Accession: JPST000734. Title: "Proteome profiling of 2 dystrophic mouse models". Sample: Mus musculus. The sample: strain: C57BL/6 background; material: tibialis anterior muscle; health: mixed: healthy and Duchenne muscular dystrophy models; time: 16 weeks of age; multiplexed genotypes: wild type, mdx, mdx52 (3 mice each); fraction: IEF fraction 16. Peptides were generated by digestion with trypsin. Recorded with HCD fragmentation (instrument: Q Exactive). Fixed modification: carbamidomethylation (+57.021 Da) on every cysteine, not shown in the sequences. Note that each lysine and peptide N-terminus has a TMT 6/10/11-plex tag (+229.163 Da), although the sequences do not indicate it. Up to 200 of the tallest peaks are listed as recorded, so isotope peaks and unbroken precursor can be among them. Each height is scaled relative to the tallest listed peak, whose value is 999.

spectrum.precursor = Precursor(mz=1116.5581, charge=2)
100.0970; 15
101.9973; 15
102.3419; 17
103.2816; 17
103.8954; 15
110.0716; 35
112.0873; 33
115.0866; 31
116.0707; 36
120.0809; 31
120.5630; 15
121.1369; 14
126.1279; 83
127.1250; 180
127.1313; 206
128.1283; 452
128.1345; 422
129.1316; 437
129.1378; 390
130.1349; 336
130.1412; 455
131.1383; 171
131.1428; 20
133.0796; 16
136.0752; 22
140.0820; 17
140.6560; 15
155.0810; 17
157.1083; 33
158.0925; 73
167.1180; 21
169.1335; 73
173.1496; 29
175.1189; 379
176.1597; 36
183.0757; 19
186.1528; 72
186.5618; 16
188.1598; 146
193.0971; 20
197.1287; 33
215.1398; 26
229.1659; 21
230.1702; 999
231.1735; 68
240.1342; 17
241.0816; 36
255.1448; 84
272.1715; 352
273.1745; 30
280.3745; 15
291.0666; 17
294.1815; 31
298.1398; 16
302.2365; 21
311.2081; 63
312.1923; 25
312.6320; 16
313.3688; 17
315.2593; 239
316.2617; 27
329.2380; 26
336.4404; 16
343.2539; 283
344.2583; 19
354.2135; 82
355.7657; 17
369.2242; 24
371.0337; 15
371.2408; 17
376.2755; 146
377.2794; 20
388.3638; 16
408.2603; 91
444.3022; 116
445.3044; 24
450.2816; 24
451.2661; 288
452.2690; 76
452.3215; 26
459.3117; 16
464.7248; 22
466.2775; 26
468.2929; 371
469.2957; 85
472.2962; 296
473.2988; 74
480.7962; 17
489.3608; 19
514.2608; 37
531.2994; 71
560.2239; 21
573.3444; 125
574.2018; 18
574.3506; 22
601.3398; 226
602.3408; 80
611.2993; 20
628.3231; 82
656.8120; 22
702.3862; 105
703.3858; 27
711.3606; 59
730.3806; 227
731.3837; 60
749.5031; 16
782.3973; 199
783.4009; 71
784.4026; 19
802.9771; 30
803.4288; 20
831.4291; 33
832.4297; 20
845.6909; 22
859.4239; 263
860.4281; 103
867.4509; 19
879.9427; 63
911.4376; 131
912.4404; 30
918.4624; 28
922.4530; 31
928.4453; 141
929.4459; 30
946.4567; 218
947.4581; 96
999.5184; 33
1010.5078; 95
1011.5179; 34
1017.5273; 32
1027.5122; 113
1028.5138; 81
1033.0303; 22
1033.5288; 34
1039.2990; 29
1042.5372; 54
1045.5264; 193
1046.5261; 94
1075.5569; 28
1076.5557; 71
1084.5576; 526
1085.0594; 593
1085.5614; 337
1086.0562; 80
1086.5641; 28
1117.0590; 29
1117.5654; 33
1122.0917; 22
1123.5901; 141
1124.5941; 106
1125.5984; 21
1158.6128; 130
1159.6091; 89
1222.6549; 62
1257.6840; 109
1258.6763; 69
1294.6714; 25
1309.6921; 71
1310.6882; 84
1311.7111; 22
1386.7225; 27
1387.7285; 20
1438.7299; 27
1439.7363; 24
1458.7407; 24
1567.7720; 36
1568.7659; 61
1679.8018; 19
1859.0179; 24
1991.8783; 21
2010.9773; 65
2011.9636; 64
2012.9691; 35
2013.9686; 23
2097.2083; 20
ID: LEEEESVLVEAM(ox)CPPVR [very strong]
Chemical formula: C92[13C]4H159N22[15N]O33S2
Calculated mass: 2231.1017 Da
Explained intensity: 81%
Cleavages seen: 14 of 16
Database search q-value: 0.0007
Organism: Mus musculus
Precursor neutral mass: 2231.102 Da
Order not shown by the fragments: A11-M12, P15-V16
Labelled peaks: [(112.09, "imm R-17"), (126.13, "tag reporter"), (127.13, "tag reporter"), (127.13, "tag reporter"), (128.13, "tag reporter"), (128.13, "tag reporter"), (129.13, "tag reporter"), (129.14, "tag reporter"), (130.13, "tag reporter"), (130.14, "tag reporter"), (131.14, "tag reporter"), (131.14, "tag reporter"), (157.11, "y1-18"), (158.09, "y1-17"), (169.13, "PV-28 internal"), (175.12, "y1"), (197.13, "PV internal"), (230.17, "tag ion"), (231.17, "tag ion M+1"), (294.18, "PPV internal"), (315.26, "a1"), (316.26, "a1 M+1"), (343.25, "b1"), (344.26, "b1 M+1"), (354.21, "y3-17"), (371.24, "y3"), (444.30, "a2"), (445.30, "a2 M+1"), (450.28, "y4-18"), (451.27, "y4-17"), (452.27, "y4-17 M+1"), (468.29, "y4"), (469.30, "y4 M+1"), (472.30, "b2"), (473.30, "b2 M+1"), (573.34, "a3"), (574.35, "a3 M+1"), (601.34, "b3"), (602.34, "b3 M+1"), (611.30, "y5-17"), (628.32, "y5"), (702.39, "a4"), (703.39, "a4 M+1"), (711.36, "y6-64"), (730.38, "b4"), (731.38, "b4 M+1"), (782.40, "y7-64"), (783.40, "y7-64 M+1"), (784.40, "y7-64 M+2"), (831.43, "a5"), (832.43, "a5 M+1"), (859.42, "b5"), (860.43, "b5 M+1"), (911.44, "y8-64"), (912.44, "y8-64 M+1"), (918.46, "a6"), (928.45, "b6-18"), (929.45, "b6-18 M+1"), (946.46, "b6"), (947.46, "b6 M+1"), (1010.51, "y9-64"), (1011.52, "y9-64 M+1"), (1017.53, "a7"), (1027.51, "b7-18"), (1028.51, "b7-18 M+1"), (1045.53, "b7"), (1046.53, "b7 M+1"), (1084.56, "precursor-64(2+)"), (1085.06, "precursor-64(2+) M+1"), (1085.56, "precursor-64(2+) M+2"), (1086.06, "precursor-64(2+) M+3"), (1123.59, "y10-64"), (1124.59, "y10-64 M+1"), (1125.60, "y10-64 M+2"), (1158.61, "b8"), (1159.61, "b8 M+1"), (1222.65, "y11-64"), (1257.68, "b9"), (1258.68, "b9 M+1"), (1309.69, "y12-64"), (1310.69, "y12-64 M+1"), (1386.72, "b10"), (1387.73, "b10 M+1"), (1438.73, "y13-64"), (1439.74, "y13-64 M+1"), (1567.77, "y14-64"), (1568.77, "y14-64 M+1")]